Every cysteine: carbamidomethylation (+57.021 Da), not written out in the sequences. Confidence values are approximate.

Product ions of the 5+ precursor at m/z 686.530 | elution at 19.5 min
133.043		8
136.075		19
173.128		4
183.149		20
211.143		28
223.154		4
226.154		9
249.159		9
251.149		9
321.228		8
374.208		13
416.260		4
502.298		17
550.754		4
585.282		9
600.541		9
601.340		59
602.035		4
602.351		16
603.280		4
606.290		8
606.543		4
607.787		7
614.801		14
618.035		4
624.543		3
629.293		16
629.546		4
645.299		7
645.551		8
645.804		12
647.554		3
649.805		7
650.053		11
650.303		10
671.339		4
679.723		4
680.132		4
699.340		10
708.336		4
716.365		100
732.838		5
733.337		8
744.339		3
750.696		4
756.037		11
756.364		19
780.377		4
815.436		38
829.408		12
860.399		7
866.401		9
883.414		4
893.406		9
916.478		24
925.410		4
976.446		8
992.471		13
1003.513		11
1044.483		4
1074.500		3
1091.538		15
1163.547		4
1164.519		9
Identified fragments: 133.04 is imm(C(cam)) | 136.08 is imm(Y) | 183.15 is int PL-CO | 211.14 is int PL | 223.15 is int HI-CO | 226.15 is b2 | 251.15 is int HI | 321.23 is b3-H2O | 374.21 is int PLY | 416.26 is y3 | 502.30 is b4 | 601.34 is y5 | 606.29 is b10-NH3++ | 614.80 is b10++ | 671.34 is b11++ | 699.34 is y6-NH3 | 716.37 is y6 | 756.04 is b19+++ | 815.44 is y7 | 829.41 is b7 | 893.41 is y15++ | 916.48 is y8 | 976.45 is y25+++ | 992.47 is b8 | 1003.51 is y9 | 1044.48 is y18++ | 1074.50 is b9-NH3 | 1091.54 is b9 | 1163.55 is y10
Suggested sequence: KPLYPDDYVHISSKPCDLHCSTVDGQRQL
Reliability: 0.99
Modifications: only the fixed ones; From protein: ADAMTS-like protein 2 (Adamtsl2, Q7TSK7); Residues: 133-161; Organism: Mus musculus; Observed mass: 3427.614 Da; Order taken from the database: K1-P2, L3-Y4, P5-D7, S12-K14, P15-H19, G25-Q26, R27-L29

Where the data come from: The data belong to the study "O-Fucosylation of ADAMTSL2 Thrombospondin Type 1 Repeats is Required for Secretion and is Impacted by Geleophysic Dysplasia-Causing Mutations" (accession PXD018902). Sample from Mus musculus. Proteins were digested with chymotrypsin. Note that the data were acquired on Q Exactive with HCD fragmentation.